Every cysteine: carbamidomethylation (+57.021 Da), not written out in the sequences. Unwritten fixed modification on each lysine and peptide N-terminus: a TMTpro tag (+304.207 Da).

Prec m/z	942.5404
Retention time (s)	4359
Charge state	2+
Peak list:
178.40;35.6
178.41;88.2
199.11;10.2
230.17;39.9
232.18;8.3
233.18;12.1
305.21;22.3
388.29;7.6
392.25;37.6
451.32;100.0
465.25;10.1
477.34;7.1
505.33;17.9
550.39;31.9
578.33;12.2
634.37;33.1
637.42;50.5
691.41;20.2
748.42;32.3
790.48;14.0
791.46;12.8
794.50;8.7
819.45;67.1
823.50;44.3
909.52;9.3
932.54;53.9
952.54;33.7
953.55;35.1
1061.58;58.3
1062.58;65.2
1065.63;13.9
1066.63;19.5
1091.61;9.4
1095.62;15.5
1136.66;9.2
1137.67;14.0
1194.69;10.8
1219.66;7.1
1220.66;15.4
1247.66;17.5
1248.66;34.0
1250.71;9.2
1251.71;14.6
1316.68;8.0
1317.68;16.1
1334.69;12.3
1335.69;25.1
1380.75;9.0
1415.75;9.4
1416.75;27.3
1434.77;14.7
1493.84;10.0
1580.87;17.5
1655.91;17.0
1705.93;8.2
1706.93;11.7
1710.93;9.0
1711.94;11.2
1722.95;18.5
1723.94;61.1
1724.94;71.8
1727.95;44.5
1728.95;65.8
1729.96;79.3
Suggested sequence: SLENAIEWSVK
Match probability: 0.99
Formula: C73[13C]14H140N16[15N]4O25
Precursor error: +0.7 ppm
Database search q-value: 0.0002
From protein: Protein phosphatase methylesterase 1 (PPME1, Q9Y570)
Taxon: Homo sapiens
Peak labels: 305.21 (whole tag), 392.25 (b_1), 451.32 (y_1), 477.34 (a_2), 505.33 (b_2), 550.39 (y_2), 634.37 (b_3), 637.42 (y_3), 748.42 (b_4), 791.46 (a_5), 819.45 (b_5), 823.50 (y_4), 932.54 (b_6), 952.54 (y_5), 953.55 (y_5 M+1), 1061.58 (b_7), 1062.58 (b_7 M+1), 1065.63 (y_6), 1136.66 (y_7), 1219.66 (a_8), 1247.66 (b_8), 1250.71 (y_8), 1316.68 (b_9-H2O), 1334.69 (b_9), 1415.75 (b_10-H2O)

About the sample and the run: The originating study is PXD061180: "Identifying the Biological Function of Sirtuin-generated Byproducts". Taxonomy: Homo sapiens. Conditions of this sample: strain: HCT116; material: cell lysate; extract: soluble fraction after 48-58 °C heat gradient; multiplexed treatments: water control, O-acetyl-ADP-ribose, ADP-ribose, nicotinamide, NAD, AMP (1 mM each). Proteins were digested with trypsin. Instrument: Orbitrap Fusion Lumos, HCD.